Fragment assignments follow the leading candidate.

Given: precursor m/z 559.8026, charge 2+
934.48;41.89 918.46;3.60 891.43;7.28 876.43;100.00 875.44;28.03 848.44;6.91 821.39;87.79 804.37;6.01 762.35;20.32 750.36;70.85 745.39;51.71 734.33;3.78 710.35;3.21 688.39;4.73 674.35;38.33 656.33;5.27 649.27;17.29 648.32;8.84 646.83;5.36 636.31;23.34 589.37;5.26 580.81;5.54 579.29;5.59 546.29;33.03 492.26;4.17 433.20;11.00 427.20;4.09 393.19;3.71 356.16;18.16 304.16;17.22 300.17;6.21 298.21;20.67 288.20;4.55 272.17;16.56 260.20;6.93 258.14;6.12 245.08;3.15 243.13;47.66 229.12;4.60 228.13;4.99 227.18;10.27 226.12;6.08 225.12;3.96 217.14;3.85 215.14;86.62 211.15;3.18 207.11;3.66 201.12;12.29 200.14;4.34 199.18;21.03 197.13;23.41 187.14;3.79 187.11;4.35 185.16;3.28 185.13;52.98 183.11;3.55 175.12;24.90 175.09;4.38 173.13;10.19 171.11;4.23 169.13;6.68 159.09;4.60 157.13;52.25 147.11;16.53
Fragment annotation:
- a2, 157.13
- y1, 175.12
- b2, 185.13
- b3, 298.21
- y3, 393.19
- y4, 492.26
- y5, 579.29
- y6, 636.31
- y7, 750.36
- y8-17, 804.37
- y8, 821.39
- y9, 934.48
Possible sequences:
  ALLANGSVMSR (0.99)
Molecular formula: C46H83N15O15S; Monoisotopic mass: 1117.5914 Da; Error: -0.7 ppm; Bond coverage: 8 of 10; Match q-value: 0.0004; Source protein: Translation initiation factor eIF2B subunit delta (Eif2b4, Q61749); Location: 408-418; Neutral mass: 1117.591 Da; Specificity: one end was not made by the enzyme

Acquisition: organism=Mus musculus. The sample: material: RNA pull-down eluate from differentiated neuronal cell lysate; extract: desthiobiotinylated RNA affinity purification. The digestion used trypsin. What were the spectra measured on? Q Exactive HF. The peak lists were processed by MaxQuant, which moves fragments of known charge to their 1+ m/z.